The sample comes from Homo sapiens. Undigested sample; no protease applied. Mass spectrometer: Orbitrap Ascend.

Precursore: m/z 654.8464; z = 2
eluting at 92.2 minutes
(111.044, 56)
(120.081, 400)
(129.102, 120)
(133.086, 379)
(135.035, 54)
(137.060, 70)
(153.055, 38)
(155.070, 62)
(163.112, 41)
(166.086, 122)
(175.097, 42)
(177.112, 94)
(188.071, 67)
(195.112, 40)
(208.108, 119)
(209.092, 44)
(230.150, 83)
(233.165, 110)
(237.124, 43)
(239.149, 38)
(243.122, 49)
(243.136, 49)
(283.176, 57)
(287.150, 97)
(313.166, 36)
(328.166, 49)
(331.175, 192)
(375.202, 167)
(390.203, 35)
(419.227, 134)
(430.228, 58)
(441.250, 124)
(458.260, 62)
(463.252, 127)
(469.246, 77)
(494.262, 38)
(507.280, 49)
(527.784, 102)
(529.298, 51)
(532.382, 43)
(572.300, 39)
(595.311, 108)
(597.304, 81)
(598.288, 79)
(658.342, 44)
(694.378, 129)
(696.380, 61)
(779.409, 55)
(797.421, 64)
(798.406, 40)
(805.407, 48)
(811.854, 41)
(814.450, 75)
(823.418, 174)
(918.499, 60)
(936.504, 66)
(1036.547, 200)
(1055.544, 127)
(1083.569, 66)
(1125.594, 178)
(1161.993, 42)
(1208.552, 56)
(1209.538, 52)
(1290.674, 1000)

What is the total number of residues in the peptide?
Number of residues: 11.

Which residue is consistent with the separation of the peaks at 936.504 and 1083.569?
The residue matching the gap of 147.065 is phenylalanine (F), residue mass 147.068.

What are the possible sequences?
QPFLEVTKEAF, secure

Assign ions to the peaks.
m/z 120.081: imm F
m/z 166.086: y1
m/z 208.108: b2-18
m/z 209.092: b2-17
m/z 237.124: y2
m/z 390.203: FLE internal
m/z 430.228: TKEA internal
m/z 458.260: EVTK internal
m/z 469.246: b4-17
m/z 494.262: y4
m/z 527.784: b9-18^2
m/z 572.300: b10^2
m/z 595.311: y5
m/z 597.304: b5-18
m/z 598.288: b5-17
m/z 694.378: y6
m/z 696.380: b6-18
m/z 797.421: b7-18
m/z 798.406: b7-17
m/z 805.407: y7-18
m/z 823.418: y7
m/z 918.499: y8-18
m/z 936.504: y8
m/z 1055.544: b9-17
m/z 1083.569: y9
m/z 1125.594: b10-18

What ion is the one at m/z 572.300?
Assignment for m/z 572.300: b10^2, i.e. the first 10 residues (QPFLEVTKEA), charge 2+.

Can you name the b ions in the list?
b10.